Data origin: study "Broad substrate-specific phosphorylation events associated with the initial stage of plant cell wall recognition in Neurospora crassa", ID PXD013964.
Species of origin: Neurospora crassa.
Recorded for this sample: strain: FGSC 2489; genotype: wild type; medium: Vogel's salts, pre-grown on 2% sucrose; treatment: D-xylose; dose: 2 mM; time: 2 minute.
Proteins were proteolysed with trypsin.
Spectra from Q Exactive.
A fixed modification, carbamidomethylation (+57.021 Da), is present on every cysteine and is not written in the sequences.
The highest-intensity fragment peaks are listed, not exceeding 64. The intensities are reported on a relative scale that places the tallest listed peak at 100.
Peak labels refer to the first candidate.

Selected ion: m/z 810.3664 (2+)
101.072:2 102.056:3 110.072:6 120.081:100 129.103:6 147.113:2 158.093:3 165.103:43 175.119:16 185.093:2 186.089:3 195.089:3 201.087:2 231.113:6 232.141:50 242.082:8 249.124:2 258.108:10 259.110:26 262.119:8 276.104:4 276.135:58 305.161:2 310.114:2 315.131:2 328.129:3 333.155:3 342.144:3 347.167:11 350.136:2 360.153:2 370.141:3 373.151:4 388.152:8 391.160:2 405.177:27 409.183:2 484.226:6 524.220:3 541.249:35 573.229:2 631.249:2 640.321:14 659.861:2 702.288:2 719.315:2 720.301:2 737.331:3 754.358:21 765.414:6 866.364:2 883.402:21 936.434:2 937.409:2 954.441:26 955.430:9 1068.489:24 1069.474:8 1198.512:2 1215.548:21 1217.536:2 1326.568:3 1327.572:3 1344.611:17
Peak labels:
175.119  y1 +R
232.141  y2 +G
347.167  y3 +D
484.226  y4 +H
541.249  y5 +G
640.321  y6 +V
754.358  y7 +N
883.402  y8 +E
954.441  y9 +A
1068.489  y10 +N
1215.548  y11 +F
1344.611  y12 +E
276.135  b2 +FQ
405.177  b3 +E
737.331  b6 +FNA
866.364  b7 +E
158.093  y1-NH3
524.220  y5-NH3
936.434  y9-H2O
937.409  y9-NH3
1198.512  y11-NH3
1326.568  y12-H2O
1327.572  y12-NH3
259.110  b2-NH3
388.152  b3-NH3
719.315  b6-H2O
720.301  b6-NH3
186.089  int(NA)
195.089  int(GH)
201.087  int(AE)
258.108  int(QE)
262.119  int(FN)
310.114  int(GHD)
315.131  int(NAE)
333.155  int(FNA)
373.151  int(EFN-H2O)
391.160  int(EFN)
409.183  int(VGHD)
101.072  imm Q
102.056  imm E
110.072  imm H
120.081  imm F
Top candidate: FQEFNAENVGHDGR
Certainty: 99%
Molecular formula: C69H98N22O24; Calculated monoisotopic mass: 1618.7124 Da; Bond coverage: 12 of 13; Taxon: Neurospora crassa; Observed mass: 1618.718 Da; Order not shown by the fragments: F1-Q2